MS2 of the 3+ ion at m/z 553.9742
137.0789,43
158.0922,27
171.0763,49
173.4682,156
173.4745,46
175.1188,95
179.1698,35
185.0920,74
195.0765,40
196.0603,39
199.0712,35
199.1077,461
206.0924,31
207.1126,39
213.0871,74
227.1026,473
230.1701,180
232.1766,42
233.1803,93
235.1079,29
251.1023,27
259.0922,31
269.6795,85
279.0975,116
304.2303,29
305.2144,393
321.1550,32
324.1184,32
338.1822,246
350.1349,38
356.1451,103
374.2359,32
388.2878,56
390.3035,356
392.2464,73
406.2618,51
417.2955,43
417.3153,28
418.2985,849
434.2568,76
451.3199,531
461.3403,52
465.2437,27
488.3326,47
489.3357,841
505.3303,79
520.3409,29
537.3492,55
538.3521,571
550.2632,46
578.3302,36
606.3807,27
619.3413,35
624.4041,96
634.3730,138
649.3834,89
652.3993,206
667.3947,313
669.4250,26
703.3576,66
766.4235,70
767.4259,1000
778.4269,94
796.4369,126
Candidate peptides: {"(itraq8)-IAYDPEESK(itraq8)": "99%"}
Modified residues: an iTRAQ 8-plex tag on the N-terminus and an iTRAQ 8-plex tag on K9
Monoisotopic mass: 1658.8977 Da
Precursor error: +1.9 ppm
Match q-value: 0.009
Source protein: Vacuolar protein sorting-associated protein 74 (VPS74, Q06385)
Protein's organism: Saccharomyces cerevisiae
Neutral mass: 1658.901 Da
Fragment assignments: 185.09 internal DP-CO; 199.11 internal PE-CO; 207.11 internal AY-CO; 213.09 internal DP; 227.10 internal PE; 235.11 internal AY; 251.10 internal YD-CO; 259.09 internal EE; 269.68 y2++; 279.10 internal YD; 305.21 whole tag; 350.13 internal AYD; 356.15 internal PEE; 390.30 a1+; 418.30 b1+; 451.32 y1+; 461.34 a2+; 489.34 b2+; 520.34 y2-H2O+; 538.35 y2+; 624.40 a3+; 649.38 y3-H2O+; 652.40 b3+; 667.39 y3+; 767.43 b4+; 778.43 y4-H2O+; 796.44 y4+

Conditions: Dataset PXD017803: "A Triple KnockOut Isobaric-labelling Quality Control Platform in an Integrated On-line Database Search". In terms of species, the sample is from Saccharomyces cerevisiae. The study presents a quality control platform for isobaric-tag (TMTpro) quantification built on a Triple Knock-Out yeast digest standard, in which knockout channels reveal ratio compression from ion interference. Labelled standard digests are acquired with different acquisition methods to compare interference and instrument performance. Digestion protease: trypsin. Peptides were fragmented with HCD.